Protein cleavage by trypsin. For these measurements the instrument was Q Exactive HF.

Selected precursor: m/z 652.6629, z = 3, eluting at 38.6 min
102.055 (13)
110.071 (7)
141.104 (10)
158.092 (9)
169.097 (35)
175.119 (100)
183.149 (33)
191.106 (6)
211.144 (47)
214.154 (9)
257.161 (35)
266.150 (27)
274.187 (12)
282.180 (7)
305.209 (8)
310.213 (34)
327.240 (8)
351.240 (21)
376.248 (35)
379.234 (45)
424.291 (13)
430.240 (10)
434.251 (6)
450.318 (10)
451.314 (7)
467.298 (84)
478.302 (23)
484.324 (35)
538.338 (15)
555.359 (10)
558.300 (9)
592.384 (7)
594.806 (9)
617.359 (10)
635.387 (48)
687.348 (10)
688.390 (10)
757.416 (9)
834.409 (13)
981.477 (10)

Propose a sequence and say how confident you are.
(+304.21)-APGSASEAFFEQGPTR - 0.99

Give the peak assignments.
y1 +R at 175.12 | y4 +GPT at 430.24 | y5 +Q at 558.30 | y6 +E at 687.35 | y7 +F at 834.41 | y8 +F at 981.48 | b1 +(+304.21)-A at 376.25 | b4 +PGS at 617.36 | b5 +A at 688.39 | y1-NH3 at 158.09 | b6-H2O at 757.42 | E immonium at 102.06 | whole tag at 305.21

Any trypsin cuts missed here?
None were missed.

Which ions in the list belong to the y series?
y1, y4, y5, y6, y7 and y8.